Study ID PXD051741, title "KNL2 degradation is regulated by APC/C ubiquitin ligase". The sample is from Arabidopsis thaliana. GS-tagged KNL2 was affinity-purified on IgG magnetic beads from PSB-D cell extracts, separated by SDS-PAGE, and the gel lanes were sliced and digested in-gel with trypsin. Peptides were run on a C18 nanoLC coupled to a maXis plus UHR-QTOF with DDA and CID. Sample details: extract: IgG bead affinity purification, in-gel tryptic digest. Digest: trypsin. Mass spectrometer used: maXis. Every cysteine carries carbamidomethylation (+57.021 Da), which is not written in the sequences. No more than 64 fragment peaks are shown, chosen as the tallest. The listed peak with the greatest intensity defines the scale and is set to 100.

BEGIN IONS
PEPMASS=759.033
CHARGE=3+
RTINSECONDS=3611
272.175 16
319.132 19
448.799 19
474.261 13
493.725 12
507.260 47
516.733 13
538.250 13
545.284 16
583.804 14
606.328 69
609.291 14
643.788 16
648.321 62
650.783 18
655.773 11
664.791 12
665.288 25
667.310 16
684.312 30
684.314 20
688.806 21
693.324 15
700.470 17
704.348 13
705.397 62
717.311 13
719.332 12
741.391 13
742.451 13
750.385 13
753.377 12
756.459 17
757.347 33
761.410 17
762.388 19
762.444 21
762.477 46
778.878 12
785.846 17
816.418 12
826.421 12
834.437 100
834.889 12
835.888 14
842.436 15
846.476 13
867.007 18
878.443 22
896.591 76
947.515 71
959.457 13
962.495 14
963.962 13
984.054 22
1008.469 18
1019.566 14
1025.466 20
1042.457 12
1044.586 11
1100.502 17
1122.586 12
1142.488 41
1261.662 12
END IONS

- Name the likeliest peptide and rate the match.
  DVGHQFSNEQWLEVVSCIK (99%)

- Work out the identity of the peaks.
  834.437 = y7, 947.515 = y8, 606.328 = y5, 705.397 = y6, 507.260 = y4, 1142.488 = b10, 684.312 = b6, 785.846 = b13^2, 474.261 = y8^2, 664.791 = b11^2, 1261.662 = y10, 816.418 = y7-H2O, 655.773 = b11-H2O^2

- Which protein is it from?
  Brefeldin A-inhibited guanine nucleotide-exchange protein 3 (BIG3, Q9LPC5), residues 1473 to 1491; it is shared, with other genes numbering 2.

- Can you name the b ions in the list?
  b6, b10, b11 and b13.

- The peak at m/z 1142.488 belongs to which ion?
  m/z 1142.488 is due to b10, that is, the first 10 residues (DVGHQFSNEQ), charge 1+.